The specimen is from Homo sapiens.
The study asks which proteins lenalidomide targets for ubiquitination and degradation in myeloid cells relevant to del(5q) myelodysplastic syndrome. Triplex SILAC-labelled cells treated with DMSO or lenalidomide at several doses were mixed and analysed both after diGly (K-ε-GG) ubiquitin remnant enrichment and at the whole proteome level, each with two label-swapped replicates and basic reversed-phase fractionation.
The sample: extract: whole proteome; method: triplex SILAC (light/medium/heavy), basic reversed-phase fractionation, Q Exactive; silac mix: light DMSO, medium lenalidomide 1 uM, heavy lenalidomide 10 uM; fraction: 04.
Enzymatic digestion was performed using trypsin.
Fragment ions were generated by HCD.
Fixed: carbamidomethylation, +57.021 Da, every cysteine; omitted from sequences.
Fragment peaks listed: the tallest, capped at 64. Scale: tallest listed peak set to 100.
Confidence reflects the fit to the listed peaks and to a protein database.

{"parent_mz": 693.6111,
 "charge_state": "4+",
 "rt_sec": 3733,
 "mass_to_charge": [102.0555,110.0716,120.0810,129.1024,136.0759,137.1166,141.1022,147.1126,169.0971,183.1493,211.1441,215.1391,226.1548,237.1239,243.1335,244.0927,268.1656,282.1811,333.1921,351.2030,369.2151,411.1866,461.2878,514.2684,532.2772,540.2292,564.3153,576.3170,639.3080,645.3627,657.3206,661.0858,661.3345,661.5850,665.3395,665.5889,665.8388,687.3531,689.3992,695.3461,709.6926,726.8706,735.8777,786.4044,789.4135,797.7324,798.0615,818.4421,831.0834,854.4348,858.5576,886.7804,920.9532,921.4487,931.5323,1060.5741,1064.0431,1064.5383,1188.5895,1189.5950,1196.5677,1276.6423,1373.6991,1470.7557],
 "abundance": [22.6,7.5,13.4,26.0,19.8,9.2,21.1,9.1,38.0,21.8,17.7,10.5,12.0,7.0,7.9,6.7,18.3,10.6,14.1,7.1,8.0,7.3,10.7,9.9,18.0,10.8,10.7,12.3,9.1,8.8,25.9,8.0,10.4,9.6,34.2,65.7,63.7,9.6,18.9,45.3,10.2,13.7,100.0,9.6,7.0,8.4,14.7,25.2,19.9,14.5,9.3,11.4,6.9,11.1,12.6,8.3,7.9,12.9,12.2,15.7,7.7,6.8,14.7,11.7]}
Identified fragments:
147.1126,y1
333.1921,y2
461.2878,y3
576.3170,y4
689.3992,y5
818.4421,y6
931.5323,y7
1060.5741,y8
1276.6423,y10
1373.6991,y11
687.3531,y11++
1470.7557,y12
735.8777,y12++
786.4044,y13++
1064.0431,y18++
709.6926,y18+++
797.7324,y20+++
854.4348,y22+++
886.7804,y23+++
665.3395,y23++++
211.1441,b2
282.1811,b3
645.3627,b6
920.9532,b17++
129.1024,y1-H2O
726.8706,y12-H2O++
183.1493,a2
141.1022,internal PA-CO
169.0971,internal PA
215.1391,internal EL-CO
226.1548,internal PK
243.1335,internal EL
244.0927,internal NE
268.1656,internal PAV
369.2151,internal PAVT
411.1866,internal PPSE
532.2772,internal PAVTY
540.2292,internal PPSEE
657.3206,internal PKNEST
102.0555,immonium E
136.0759,immonium Y
665.5889,y23++++ isotope
665.8388,y23++++ 2nd isotope
798.0615,y20+++ isotope
921.4487,b17++ isotope
1064.5383,y18++ isotope
Peptide call: IPAVTYPKNESTPPSEELELDKWK
How sure: near certain
Other candidates: nothing close
Modified residues: none
Backbone bonds with an ion: 17 of 23
Protein match: tRNA methyltransferase 10 homolog C (TRMT10C, Q7L0Y3)
Organism: Homo sapiens